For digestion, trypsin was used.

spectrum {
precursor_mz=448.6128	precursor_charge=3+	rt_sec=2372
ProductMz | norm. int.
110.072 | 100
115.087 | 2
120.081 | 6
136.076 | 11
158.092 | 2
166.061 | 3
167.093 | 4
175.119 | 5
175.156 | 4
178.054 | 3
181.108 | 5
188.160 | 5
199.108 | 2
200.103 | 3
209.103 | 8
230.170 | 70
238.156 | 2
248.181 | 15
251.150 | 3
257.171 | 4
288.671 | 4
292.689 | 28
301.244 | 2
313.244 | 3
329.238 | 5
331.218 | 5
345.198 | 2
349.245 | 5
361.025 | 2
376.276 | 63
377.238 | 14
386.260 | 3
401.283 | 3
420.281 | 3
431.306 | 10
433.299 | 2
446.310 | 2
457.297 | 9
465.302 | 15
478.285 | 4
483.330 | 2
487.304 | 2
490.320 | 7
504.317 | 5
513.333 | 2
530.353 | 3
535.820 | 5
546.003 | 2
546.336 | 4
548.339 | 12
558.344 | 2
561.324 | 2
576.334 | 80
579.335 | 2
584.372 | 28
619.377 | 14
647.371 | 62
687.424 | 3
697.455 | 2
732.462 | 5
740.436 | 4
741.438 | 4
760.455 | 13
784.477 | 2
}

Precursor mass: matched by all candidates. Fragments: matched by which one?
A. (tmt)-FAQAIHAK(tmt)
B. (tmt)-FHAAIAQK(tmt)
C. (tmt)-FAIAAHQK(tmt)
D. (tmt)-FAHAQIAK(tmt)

Choice A ((tmt)-FAQAIHAK(tmt)).

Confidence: fairly high
Identified fragments: immonium H at 110.07 | b3 at 576.33 | cleaved tag at 230.17 | y1 at 376.28 | b4 at 647.37 | y3 at 584.37 | y3++ at 292.69 | a4 at 619.38 | b1 at 377.24 | b5 at 760.46 | a3 at 548.34 | internal HA at 209.10 | immonium F at 120.08 | a5 at 732.46 | internal HA-CO at 181.11 | a1 at 349.25 | internal IH at 251.15 | a2 at 420.28 | internal AQ at 200.10 | y4 at 697.46